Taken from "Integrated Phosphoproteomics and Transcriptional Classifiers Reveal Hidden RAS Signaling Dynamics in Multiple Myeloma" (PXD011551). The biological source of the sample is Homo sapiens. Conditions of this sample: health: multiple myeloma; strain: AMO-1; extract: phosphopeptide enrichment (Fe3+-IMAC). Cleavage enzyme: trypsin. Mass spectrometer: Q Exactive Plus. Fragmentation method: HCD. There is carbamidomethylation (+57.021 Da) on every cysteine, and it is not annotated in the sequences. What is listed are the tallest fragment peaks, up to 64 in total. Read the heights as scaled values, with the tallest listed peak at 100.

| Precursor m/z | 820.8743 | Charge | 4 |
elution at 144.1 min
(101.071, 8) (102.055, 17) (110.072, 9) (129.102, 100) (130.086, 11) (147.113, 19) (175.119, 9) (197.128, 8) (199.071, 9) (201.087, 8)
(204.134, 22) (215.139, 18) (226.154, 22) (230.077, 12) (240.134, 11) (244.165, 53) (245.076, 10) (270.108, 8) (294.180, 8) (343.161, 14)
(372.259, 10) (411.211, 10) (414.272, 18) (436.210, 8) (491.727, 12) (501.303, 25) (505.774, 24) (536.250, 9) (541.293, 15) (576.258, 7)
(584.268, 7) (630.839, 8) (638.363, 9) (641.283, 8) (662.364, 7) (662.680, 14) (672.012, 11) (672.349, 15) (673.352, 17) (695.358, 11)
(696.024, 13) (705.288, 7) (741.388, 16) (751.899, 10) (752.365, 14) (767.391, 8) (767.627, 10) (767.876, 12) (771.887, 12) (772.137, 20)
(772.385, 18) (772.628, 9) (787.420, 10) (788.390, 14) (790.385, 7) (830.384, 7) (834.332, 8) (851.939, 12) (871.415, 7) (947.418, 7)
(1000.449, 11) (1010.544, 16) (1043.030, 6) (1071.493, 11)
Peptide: KQTRPFSATKDELAELS(+79.97)EAES(+79.97)EGDEKPK
Estimated probability: 0.90
Formula: C132H216N36O57P2; Theoretical neutral mass: 3279.4585 Da; Precursor error: +2.9 ppm; Intensity explained: 45%; Bond coverage: 10 of 27; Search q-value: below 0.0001; Protein's organism: Homo sapiens; Neutral mass: 3279.468 Da; Residues the ladder does not order: K1-D11, L16-E22, G23-D24
Peak labels:
(101.071, 8) [Q immonium] (102.055, 17) [E immonium] (110.072, 9) [unassigned] (129.102, 100) [y(1)-H2O] (130.086, 11) [y(1)-NH3] (147.113, 19) [y(1)] (175.119, 9) [unassigned] (197.128, 8) [unassigned] (199.071, 9) [unassigned] (201.087, 8) [unassigned]
(204.134, 22) [unassigned] (215.139, 18) [unassigned] (226.154, 22) [y(2)-H2O] (230.077, 12) [unassigned] (240.134, 11) [b(2)-NH3] (244.165, 53) [y(2)] (245.076, 10) [unassigned] (270.108, 8) [unassigned] (294.180, 8) [unassigned] (343.161, 14) [unassigned]
(372.259, 10) [y(3)] (411.211, 10) [unassigned] (414.272, 18) [unassigned] (436.210, 8) [y(8)-H3PO4^2] (491.727, 12) [unassigned] (501.303, 25) [y(4)] (505.774, 24) [unassigned] (536.250, 9) [y(10)-H3PO4^2] (541.293, 15) [unassigned] (576.258, 7) [unassigned]
(584.268, 7) [unassigned] (630.839, 8) [b(11)^2] (638.363, 9) [unassigned] (641.283, 8) [unassigned] (662.364, 7) [unassigned] (662.680, 14) [unassigned] (672.012, 11) [unassigned] (672.349, 15) [unassigned] (673.352, 17) [y(6)] (695.358, 11) [b(12)^2]
(696.024, 13) [unassigned] (705.288, 7) [unassigned] (741.388, 16) [unassigned] (751.899, 10) [b(13)^2] (752.365, 14) [unassigned] (767.391, 8) [unassigned] (767.627, 10) [unassigned] (767.876, 12) [unassigned] (771.887, 12) [unassigned] (772.137, 20) [unassigned]
(772.385, 18) [unassigned] (772.628, 9) [unassigned] (787.420, 10) [b(14)^2] (788.390, 14) [unassigned] (790.385, 7) [unassigned] (830.384, 7) [unassigned] (834.332, 8) [unassigned] (851.939, 12) [b(15)^2] (871.415, 7) [y(8)-H3PO4] (947.418, 7) [unassigned]
(1000.449, 11) [y(9)-H3PO4] (1010.544, 16) [unassigned] (1043.030, 6) [b(19)-H3PO4^2] (1071.493, 11) [y(10)-H3PO4]